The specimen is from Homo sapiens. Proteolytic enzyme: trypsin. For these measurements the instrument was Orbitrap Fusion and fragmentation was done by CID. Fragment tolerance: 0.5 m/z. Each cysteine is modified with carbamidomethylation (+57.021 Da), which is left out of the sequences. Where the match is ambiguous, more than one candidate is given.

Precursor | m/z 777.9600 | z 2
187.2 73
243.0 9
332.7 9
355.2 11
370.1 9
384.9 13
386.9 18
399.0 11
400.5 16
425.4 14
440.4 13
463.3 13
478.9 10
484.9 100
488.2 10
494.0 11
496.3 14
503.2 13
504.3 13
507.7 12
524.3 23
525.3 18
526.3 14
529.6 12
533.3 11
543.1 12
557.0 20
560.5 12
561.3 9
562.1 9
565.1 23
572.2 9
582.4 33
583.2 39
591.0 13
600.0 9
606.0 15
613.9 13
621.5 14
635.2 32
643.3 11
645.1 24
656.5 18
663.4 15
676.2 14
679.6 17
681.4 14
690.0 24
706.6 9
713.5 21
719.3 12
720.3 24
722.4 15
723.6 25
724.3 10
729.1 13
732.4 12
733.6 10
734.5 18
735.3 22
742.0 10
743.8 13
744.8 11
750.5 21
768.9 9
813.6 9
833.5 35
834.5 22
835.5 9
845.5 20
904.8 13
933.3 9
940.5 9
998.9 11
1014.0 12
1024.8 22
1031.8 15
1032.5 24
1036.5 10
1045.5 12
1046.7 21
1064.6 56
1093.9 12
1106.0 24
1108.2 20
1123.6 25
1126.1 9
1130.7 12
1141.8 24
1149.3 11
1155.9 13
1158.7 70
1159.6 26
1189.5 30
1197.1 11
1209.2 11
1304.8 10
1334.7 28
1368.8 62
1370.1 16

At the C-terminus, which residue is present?
Alanine, i.e. A.

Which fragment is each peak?
187.2 y2; 722.4 y7; 524.3 b5; 621.5 b6; 720.3 b7; 833.5 b8; 1045.5 b10; 1158.7 b11; 1368.8 b13; 496.3 a5; 768.9 precursor-18^2; 834.5 b8 isotope; 1159.6 b11 isotope

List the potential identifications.
VPDVLPVLPDLPLPA 98%

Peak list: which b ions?
b5, b6, b7, b8, b10, b11 and b13.

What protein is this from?
Elongin-A (ELOA, Q14241), residues 476 to 490.

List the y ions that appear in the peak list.
y2 and y7.